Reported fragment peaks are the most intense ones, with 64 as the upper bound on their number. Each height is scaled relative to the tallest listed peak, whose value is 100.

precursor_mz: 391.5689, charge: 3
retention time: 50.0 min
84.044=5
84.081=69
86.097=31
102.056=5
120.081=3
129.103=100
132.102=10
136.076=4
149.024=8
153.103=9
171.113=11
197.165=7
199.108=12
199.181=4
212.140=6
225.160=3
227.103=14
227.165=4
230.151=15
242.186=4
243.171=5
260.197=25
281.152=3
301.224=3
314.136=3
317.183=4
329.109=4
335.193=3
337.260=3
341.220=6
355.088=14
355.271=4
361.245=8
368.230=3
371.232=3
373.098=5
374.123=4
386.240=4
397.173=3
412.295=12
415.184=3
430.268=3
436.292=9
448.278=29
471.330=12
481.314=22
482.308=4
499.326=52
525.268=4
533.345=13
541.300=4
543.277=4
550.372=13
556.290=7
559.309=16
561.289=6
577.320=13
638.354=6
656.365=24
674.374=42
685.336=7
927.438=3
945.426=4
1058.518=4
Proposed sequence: KLLGSPESTKL (99%)
Intensity explained: 63% | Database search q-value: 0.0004 | From protein: Man(5)GlcNAc(2)-PP-dolichol translocation protein RFT1 (RFT1, Q96AA3) | Location: 203-213 | Neutral mass: 1171.685 Da | Stretches of unproven order: K1-L2
Labelled peaks: {"84.044": "imm. E-H2O", "84.081": "imm. K-NH3", "86.097": "imm. L/I", "102.056": "imm. E", "132.102": "y1", "171.113": "internal-LG", "199.108": "internal-PE-CO", "212.140": "internal-TK-H2O", "225.160": "b2-NH3", "227.103": "internal-PE", "230.151": "internal-TK", "242.186": "b2", "243.171": "y2-NH3", "260.197": "y2", "314.136": "internal-SPE", "317.183": "internal-STK", "337.260": "b3-H2O", "355.271": "b3", "361.245": "y3", "371.232": "internal-LLGS", "412.295": "b4", "415.184": "internal-PEST", "430.268": "y4-H2O", "448.278": "y4", "471.330": "a5", "481.314": "b5-H2O", "499.326": "b5", "543.277": "internal-PESTK", "559.309": "y5-H2O", "577.320": "y5", "656.365": "y6-H2O", "674.374": "y6"}

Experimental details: This one is from Homo sapiens. Experimental condition: extract: MHC class I immunoprecipitated peptides. Peptides analyzed as is, no protease digest. Acquisition instrument: orbitrap.